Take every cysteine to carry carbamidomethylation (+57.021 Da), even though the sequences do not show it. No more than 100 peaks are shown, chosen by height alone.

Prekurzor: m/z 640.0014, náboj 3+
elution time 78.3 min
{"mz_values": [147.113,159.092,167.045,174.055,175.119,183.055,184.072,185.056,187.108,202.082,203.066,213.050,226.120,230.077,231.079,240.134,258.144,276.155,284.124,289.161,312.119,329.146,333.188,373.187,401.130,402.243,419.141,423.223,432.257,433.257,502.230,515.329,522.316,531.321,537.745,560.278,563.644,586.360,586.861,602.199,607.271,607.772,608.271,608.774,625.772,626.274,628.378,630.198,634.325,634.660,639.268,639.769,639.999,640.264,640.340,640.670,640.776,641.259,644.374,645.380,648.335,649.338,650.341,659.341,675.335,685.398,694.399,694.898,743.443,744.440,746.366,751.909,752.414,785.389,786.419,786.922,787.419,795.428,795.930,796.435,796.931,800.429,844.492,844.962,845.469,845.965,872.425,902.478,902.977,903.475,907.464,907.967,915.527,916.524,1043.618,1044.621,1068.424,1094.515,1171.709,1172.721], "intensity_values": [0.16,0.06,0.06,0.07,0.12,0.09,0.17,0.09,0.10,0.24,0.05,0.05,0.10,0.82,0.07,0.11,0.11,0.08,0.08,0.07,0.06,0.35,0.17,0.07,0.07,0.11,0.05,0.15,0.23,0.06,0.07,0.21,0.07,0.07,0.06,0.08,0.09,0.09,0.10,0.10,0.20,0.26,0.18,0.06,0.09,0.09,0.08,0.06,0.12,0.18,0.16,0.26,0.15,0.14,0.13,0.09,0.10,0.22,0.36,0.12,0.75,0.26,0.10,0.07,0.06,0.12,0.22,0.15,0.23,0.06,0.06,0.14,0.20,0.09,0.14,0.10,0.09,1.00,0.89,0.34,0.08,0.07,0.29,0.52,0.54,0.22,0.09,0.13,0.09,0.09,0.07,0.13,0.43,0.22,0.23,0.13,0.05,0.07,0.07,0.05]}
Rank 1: NDVSDSDKKATIELLNR
P(correct): 0.99
Modified residues: none
Explained intensity: 49%
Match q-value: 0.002
Neutral mass: 1916.982 Da
Order taken from the database: S6-I12
Ions assigned: 175.119: y1 | 289.161: y2 | 402.243: y3 | 515.329: y4 | 644.374: y5 | 694.399: y12++ | 751.909: y13++ | 795.428: y14++ | 844.962: y15++ | 563.644: y15+++ | 902.478: y16++ | 230.077: b2 | 329.146: b3 | 685.398: y12-H2O++ | 786.419: y14-H2O++ | 213.050: b2-NH3 | 312.119: b3-NH3 | 202.082: a2 | 634.325: parent-NH3+++ | 639.999: parent+++ | 231.079: b2 13C | 634.660: parent-NH3+++ 13C | 645.380: y5 13C | 694.898: y12++ 13C | 752.414: y13++ 13C | 786.922: y14-H2O++ 13C | 787.419: y14-H2O++ 13C2 | 795.930: y14++ 13C | 796.435: y14++ 13C2 | 796.931: y14++ 13C3 | 845.469: y15++ 13C | 845.965: y15++ 13C2 | 902.977: y16++ 13C | 903.475: y16++ 13C2

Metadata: Proteolysis was carried out with trypsin. Run on Q Exactive, fragmented with HCD.